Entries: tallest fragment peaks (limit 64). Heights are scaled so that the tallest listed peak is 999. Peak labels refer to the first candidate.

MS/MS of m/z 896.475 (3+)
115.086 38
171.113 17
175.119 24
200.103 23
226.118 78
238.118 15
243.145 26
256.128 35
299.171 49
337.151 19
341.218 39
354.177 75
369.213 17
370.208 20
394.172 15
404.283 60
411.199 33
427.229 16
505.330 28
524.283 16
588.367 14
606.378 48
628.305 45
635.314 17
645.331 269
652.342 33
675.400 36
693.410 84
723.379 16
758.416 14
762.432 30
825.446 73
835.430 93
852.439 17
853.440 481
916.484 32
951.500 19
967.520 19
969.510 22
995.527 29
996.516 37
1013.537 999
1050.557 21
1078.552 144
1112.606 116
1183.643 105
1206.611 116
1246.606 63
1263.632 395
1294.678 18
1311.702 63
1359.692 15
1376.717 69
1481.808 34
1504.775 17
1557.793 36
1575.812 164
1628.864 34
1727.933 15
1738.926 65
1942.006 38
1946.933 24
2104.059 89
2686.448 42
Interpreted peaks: 1013.537 -> y10+, 853.440 -> b5+, 1263.632 -> b9+, 645.331 -> y6+, 1575.812 -> b12+, 1078.552 -> b7+, 1112.606 -> y11+, 1206.611 -> b8+, 1183.643 -> y12+, 835.430 -> b5-H2O+, 693.410 -> b4+, 226.118 -> int PQ, 354.177 -> int PQQ, 825.446 -> a5+, 1376.717 -> b10+, 1246.606 -> b9-NH3+, 1311.702 -> y13+, 404.283 -> b1+, 299.171 -> int QGL, 606.378 -> b3+, 628.305 -> y6-NH3+, 996.516 -> y10-NH3+, 1557.793 -> b12-H2O+, 675.400 -> b4-H2O+, 256.128 -> int PTG, 1481.808 -> y15+, 652.342 -> int PQQGLQ, 411.199 -> int PQQG, 916.484 -> y9+, 995.527 -> y10-H2O+, 505.330 -> b2+, 175.119 -> y1+, 200.103 -> int QA, 1050.557 -> a7+, 370.208 -> int GLQA, 1294.678 -> y13-NH3+, 171.113 -> int GL, 369.213 -> int AVPT, 1504.775 -> b11+, 524.283 -> int PQQGL, 427.229 -> int QQGL, 238.118 -> int PTG-H2O, 1359.692 -> b10-NH3+, 588.367 -> b3-H2O+, 758.416 -> y7+
Call: (tmtpro)-VTTSC(cam)PQQGLQAVPTGIPASSQR
Probability correct: 0.99
PTMs: a TMTpro tag on the N-terminus and carbamidomethylation on C5; Molecular formula: C107[13C]7H192N32[15N]2O38S; Monoisotopic mass: 2686.4033 Da; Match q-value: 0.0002; Source protein: Reticulon-4 receptor (Rtn4r, Q99M75); Species: Rattus norvegicus; Order not shown by the fragments: P6-Q7, T15-G16, P18-Q22

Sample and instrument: The origin of the sample is Rattus norvegicus. Conditions of this sample: material: hippocampus; time: aged (70 weeks old at start); tmt mix: ethanol gavage and water gavage rats; fraction: 4. Digestion of the proteins employed trypsin. Data were collected on Q Exactive HF.